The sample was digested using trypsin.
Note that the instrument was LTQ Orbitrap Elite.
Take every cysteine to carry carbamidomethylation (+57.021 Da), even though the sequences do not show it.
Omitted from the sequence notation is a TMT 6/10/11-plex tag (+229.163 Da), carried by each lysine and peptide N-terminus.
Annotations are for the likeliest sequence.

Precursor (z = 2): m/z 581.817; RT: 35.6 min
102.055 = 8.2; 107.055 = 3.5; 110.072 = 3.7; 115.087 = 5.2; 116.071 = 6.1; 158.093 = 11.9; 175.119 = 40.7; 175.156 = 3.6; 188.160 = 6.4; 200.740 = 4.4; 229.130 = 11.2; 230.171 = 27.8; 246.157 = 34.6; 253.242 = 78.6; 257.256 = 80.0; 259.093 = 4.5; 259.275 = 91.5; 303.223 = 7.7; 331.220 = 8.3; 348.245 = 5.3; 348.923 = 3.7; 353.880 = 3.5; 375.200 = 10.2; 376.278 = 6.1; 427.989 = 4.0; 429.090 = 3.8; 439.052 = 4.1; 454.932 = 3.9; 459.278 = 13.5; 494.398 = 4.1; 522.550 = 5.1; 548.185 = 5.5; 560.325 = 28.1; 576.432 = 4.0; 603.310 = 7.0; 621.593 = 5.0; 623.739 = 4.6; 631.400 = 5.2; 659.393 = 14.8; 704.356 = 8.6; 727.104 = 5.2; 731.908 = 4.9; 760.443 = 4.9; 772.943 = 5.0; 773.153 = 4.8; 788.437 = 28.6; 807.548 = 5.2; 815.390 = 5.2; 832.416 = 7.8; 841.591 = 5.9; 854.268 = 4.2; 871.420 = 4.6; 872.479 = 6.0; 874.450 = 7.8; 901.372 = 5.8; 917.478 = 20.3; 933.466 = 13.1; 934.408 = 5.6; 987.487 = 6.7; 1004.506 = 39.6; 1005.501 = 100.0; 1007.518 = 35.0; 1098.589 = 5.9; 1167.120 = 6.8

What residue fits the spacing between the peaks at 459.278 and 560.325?
A difference of 101.047 is observed; it matches threonine (T), residue mass 101.048.

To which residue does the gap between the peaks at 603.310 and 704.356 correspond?
The distance between the peaks is 101.046, which fits the residue mass of threonine (T), 101.048.

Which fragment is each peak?
102.055 -> imm. E | 158.093 -> y1-NH3 | 175.119 -> y1 | 229.130 -> y2-NH3 | 230.171 -> tag ion | 246.157 -> y2 | 303.223 -> a1 | 331.220 -> b1 | 375.200 -> y3 | 459.278 -> b2 | 560.325 -> b3 | 603.310 -> y5 | 631.400 -> a4 | 659.393 -> b4 | 704.356 -> y6 | 760.443 -> a5 | 788.437 -> b5 | 815.390 -> y7-NH3 | 832.416 -> y7 | 917.478 -> b6

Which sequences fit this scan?
TQTVEEAR
Confidence: very strong, 99%
Alternatives: none close